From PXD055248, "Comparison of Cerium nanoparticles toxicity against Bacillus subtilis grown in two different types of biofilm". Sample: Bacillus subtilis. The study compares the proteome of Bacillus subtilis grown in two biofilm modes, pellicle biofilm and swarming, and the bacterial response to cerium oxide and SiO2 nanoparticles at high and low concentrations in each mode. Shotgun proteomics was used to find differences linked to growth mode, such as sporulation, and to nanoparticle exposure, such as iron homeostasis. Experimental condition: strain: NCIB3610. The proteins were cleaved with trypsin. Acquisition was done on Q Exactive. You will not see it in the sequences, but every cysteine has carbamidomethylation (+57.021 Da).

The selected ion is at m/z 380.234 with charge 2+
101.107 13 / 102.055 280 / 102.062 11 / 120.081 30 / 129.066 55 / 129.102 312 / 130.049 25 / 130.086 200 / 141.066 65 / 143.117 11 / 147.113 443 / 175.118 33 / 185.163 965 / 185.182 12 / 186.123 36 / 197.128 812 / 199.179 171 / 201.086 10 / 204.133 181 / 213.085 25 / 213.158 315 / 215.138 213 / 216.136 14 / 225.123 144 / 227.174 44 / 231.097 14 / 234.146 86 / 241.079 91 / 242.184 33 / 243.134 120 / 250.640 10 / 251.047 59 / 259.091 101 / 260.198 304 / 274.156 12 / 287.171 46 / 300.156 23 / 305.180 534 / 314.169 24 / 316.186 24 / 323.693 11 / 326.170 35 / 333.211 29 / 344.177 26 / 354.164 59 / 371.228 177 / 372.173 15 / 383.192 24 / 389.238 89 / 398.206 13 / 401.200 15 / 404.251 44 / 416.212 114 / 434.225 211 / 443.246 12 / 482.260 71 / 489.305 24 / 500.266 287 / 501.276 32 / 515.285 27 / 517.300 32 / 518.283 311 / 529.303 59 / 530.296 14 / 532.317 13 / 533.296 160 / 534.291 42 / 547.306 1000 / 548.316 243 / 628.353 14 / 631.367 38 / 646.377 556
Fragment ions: 147.113 y1 +K | 204.133 y2 +G | 305.180 y3 +T | 434.225 y4 +E | 547.306 y5 +I | 274.156 y5++ | 646.377 y6 +V | 323.693 y6++ | 213.158 b2 +IV | 129.102 y1-H2O | 130.086 y1-NH3 | 186.123 y2-H2O | 287.171 y3-H2O | 416.212 y4-H2O | 185.163 a2 | 371.228 p-H2O++ | 213.085 int ET-H2O | 215.138 int IE-CO | 225.123 int IE-H2O | 231.097 int ET | 243.134 int IE | 326.170 int IET-H2O | 344.177 int IET | 401.200 int IETG | 443.246 int VIET | 101.107 K immonium | 102.055 E immonium
ID: IVIETGK, very high
Chemical formula: C34H62N8O11; Matched intensity: 62%; Bonds covered: 6 of 6; Source protein: Electron transfer flavoprotein subunit beta (etfB, P94550); Species: Bacillus subtilis; Neutral mass: 758.453 Da; Stretches of unproven order: none